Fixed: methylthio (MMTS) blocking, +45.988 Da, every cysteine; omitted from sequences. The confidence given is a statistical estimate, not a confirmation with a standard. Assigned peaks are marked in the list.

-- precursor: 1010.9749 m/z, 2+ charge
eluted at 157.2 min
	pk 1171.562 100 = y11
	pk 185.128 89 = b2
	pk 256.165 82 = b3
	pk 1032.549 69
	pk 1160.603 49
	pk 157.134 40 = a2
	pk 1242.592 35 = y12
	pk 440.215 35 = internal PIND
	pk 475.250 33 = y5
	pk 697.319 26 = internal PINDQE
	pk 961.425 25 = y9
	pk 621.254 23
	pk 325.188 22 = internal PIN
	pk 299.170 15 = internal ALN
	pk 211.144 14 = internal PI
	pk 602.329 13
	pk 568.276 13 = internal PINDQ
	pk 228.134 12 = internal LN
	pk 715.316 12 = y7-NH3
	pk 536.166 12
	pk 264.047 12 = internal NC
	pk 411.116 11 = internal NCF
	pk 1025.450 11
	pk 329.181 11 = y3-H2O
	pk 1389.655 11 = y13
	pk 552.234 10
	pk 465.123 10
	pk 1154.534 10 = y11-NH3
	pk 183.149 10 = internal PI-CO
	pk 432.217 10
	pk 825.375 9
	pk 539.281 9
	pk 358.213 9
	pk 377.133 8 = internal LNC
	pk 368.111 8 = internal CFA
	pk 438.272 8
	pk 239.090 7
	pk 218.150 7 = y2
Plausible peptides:
1) ALALNCFAPINDQEGAEAK: 90%
Molecular formula: C86H137N23O29S2
Intensity explained: 72%
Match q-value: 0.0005
Source protein: E3 ubiquitin-protein ligase UHRF1 (UHRF1, Q96T88)
Organism: Homo sapiens
Observed mass: 2019.935 Da
Order not shown by the fragments: A1-L2, L4-C6, P9-I10, N11-E14, G15-E17, A18-K19

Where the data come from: Source species: Homo sapiens. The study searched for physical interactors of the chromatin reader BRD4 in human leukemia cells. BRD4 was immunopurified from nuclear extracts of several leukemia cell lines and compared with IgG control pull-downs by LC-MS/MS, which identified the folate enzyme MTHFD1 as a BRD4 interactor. Conditions of this sample: strain: MV4-11; material: nuclear extract of leukemia cells; treatment: anti-BRD4 pull-down; extract: BRD4 immunopurification, on-bead digest. The digest was prepared with trypsin. The spectra come from Q Exactive, and fragmentation was by HCD.